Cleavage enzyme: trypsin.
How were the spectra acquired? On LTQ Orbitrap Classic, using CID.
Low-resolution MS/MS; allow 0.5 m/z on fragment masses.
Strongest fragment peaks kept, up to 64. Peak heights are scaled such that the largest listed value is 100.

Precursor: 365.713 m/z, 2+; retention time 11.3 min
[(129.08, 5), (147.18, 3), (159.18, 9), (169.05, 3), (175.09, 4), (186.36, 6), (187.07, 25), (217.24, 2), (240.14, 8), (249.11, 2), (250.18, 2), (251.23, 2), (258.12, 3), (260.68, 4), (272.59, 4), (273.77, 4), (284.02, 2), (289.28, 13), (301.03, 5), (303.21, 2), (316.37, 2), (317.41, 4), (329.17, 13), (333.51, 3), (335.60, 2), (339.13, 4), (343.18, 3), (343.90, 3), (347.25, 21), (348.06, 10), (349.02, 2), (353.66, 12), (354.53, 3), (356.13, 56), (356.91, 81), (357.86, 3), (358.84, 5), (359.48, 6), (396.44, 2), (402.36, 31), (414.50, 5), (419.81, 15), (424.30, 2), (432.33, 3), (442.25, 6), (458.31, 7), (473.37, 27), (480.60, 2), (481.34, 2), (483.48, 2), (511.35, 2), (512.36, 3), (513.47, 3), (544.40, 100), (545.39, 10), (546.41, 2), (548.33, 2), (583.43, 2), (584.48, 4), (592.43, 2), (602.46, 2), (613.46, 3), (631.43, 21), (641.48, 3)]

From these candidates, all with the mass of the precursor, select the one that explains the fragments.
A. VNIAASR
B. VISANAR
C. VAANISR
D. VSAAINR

Result: D, VSAAINR. b and y ions with a match: 4 for A, 3 for B, 4 for C and 12 for D.

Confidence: near certain, 99%
Peak labels:
a2 159.18
y1 175.09
b2 187.07
b3-H2O 240.14
b3 258.12
y2 289.28
b4 329.17
precursor-H2O++ 356.91
y3 402.36
b5 442.25
y4 473.37
y5 544.40
y5 M+1 545.39
y6-H2O 613.46
y6 631.43